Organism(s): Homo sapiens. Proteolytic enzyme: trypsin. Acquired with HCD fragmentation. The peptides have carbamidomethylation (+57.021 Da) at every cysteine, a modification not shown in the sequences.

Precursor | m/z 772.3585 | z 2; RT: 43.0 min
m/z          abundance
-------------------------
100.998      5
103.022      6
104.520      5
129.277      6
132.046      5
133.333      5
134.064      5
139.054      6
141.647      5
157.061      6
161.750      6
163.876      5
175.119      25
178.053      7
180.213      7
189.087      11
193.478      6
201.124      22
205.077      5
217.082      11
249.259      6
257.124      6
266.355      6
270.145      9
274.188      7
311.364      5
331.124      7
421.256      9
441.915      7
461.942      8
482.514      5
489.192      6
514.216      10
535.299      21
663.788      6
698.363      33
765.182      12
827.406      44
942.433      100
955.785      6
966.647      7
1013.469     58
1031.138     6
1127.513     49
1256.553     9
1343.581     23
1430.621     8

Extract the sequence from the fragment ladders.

For the precursor at m/z 772.3585 in charge state 2+, the neutral mass is 1542.702 Da.

Start at 19.018 (water plus a proton) and follow the y series from the C-terminus:
y1 175.119: +156.101 = R
y2 274.188: +99.069 = V
y3 421.256: +147.068 = F
y4 535.299: +114.043 = N
y5 698.363: +163.064 = Y
y6 827.406: +129.043 = E
y7 942.433: +115.027 = D
y8 1013.469: +71.036 = A
y9 1127.513: +114.044 = N
y10 1256.553: +129.040 = E
y11 1343.581: +87.028 = S
y12 1430.621: +87.040 = S
Last y -> MH+ (whole peptide): 113.09 = L/I

The matching sequence is LSSENADEYNFVR, which has a calculated mass of 1542.695 Da. Telling L from I takes more than these masses.

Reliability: 0.99
Matched peaks: 942.43 = y7 | 1013.47 = y8 | 1127.51 = y9 | 827.41 = y6 | 698.36 = y5 | 175.12 = y1 | 1343.58 = y11 | 201.12 = b2 | 535.30 = y4 | 217.08 = internal SE | 189.09 = internal SE-CO | 514.22 = b5-NH3 | 270.15 = b3-H2O | 1256.55 = y10 | 421.26 = y3 | 1430.62 = y12 | 274.19 = y2 | 331.12 = internal SEN | 663.79 = y11-NH3 2+